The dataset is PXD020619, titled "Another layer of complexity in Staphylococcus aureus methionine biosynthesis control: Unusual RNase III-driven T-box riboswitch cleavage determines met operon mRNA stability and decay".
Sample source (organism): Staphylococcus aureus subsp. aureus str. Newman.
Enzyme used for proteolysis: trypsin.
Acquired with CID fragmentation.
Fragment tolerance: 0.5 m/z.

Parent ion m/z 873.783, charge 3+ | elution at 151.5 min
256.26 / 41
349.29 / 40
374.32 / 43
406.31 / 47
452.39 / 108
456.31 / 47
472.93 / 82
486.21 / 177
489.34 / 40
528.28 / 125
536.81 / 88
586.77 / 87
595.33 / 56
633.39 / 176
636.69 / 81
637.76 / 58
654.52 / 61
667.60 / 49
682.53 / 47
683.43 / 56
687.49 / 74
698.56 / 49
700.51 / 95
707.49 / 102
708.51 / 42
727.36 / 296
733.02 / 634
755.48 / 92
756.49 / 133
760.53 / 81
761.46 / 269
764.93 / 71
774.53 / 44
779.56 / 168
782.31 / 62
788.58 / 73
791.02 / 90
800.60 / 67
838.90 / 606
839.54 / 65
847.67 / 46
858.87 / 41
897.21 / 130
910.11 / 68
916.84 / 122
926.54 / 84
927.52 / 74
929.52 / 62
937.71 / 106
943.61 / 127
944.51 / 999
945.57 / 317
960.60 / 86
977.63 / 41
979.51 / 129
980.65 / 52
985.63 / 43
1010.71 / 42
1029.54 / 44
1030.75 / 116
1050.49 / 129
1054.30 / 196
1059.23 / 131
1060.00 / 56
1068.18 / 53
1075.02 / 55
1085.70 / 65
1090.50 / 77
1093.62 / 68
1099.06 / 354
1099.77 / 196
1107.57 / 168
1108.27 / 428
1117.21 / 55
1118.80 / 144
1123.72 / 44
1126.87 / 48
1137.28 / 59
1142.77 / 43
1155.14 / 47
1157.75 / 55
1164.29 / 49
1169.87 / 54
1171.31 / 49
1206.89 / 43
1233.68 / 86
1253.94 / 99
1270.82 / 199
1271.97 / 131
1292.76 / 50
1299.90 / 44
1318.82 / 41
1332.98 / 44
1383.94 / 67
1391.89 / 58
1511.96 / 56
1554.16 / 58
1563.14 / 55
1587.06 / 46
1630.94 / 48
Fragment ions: 256.26 -> y2, 406.31 -> b3, 472.93 -> y8^2+, 486.21 -> y4, 536.81 -> y9^2+, 683.43 -> y6-NH3, 700.51 -> y6, 755.48 -> y13-H2O^2+, 761.46 -> b6-H2O, 774.53 -> b13^2+, 779.56 -> b6, 838.90 -> b14^2+, 926.54 -> y8-H2O, 944.51 -> y8, 945.57 -> y8 iso1, 960.60 -> b16^2+, 979.51 -> b8, 980.65 -> b8 iso1, 985.63 -> y17^2+, 1059.23 -> y18^2+, 1099.06 -> y19-H2O^2+ or y19-NH3^2+, 1107.57 -> y19^2+, 1164.29 -> y20^2+
ID: EYLPFESLILDLNQPFDVTETK(+8)
Reliability: very strong
PTMs: a heavy SILAC label on K22
Calculated mass: 2618.3247 Da
Explained intensity: 38%
Bonds covered: 11 of 21
Protein match: Small ribosomal subunit protein uS9 (rpsI, A6QJ59)
Location: 37-58